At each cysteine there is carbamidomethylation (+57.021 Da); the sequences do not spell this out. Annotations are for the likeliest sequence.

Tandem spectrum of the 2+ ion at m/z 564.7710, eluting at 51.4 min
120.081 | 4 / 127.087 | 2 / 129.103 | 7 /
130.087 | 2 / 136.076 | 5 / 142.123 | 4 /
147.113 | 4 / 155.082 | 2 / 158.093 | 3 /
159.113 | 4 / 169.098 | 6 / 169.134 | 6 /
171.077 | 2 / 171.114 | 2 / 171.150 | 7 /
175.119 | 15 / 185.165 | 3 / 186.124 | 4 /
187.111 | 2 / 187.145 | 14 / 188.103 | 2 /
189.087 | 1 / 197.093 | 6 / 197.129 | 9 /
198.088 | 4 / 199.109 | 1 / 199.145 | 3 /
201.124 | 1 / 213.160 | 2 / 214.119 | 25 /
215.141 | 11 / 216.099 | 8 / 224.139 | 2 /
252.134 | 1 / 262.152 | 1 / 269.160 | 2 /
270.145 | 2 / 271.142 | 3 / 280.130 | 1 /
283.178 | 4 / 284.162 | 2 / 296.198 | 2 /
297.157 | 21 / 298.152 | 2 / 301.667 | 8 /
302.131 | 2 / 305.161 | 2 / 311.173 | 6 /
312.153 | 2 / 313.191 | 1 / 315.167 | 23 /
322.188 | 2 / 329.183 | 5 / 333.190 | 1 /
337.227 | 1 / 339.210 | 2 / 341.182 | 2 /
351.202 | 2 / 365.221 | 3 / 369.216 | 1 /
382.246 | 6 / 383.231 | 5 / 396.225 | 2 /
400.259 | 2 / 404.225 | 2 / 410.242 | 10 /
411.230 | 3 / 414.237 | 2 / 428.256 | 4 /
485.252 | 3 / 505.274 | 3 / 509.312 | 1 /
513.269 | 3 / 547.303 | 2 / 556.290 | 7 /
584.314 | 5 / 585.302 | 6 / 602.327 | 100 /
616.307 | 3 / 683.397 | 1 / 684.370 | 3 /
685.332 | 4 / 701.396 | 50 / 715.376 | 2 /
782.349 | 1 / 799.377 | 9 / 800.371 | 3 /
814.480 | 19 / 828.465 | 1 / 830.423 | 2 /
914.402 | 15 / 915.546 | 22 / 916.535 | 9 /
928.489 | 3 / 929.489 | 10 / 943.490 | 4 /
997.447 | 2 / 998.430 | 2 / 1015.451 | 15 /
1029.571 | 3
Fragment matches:
175.119 → y1+
322.188 → y2+
485.252 → y3+
556.290 → y4+
685.332 → y5+
799.377 → y6+
914.402 → y7+
1015.451 → y8+
215.141 → b2+
158.093 → y1-NH3+
305.161 → y2-NH3+
782.349 → y6-NH3+
997.447 → y8-H2O+
998.430 → y8-NH3+
197.129 → b2-H2O+
312.153 → b3-H2O+
187.145 → a2+
120.081 → imm F
136.076 → imm Y
Peptide matches:
* ITDNEAYFR [0.99]
Mods: none; Chemical formula: C50H73N13O17; Monoisotopic mass: 1127.5247 Da; Bond coverage: 8 of 8; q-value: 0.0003; From protein: Phospholipase A-2-activating protein (A0A8R1WKP8); Residues: 705-713; Taxon: Bombyx mori; Neutral mass: 1127.527 Da
Looks chimeric with: VNTIVPTAASR [z=2] - b2+ 214.119, y2+ 262.152, b3+ 315.167, y3+ 333.190, y4+ 404.225, y5+ 505.274, y6+ 602.327, y7+ 701.396, y8+ 814.480, y10+ 1029.571

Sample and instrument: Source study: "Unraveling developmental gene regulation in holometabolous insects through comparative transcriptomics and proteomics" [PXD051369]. Origin (species): Bombyx mori. Sample conditions: material: whole animal; time: pupa, day 3 post-pupation; stage: pupa. Peptides were generated by digestion with trypsin. Instrument: Orbitrap Exploris 480 (fragmentation by HCD).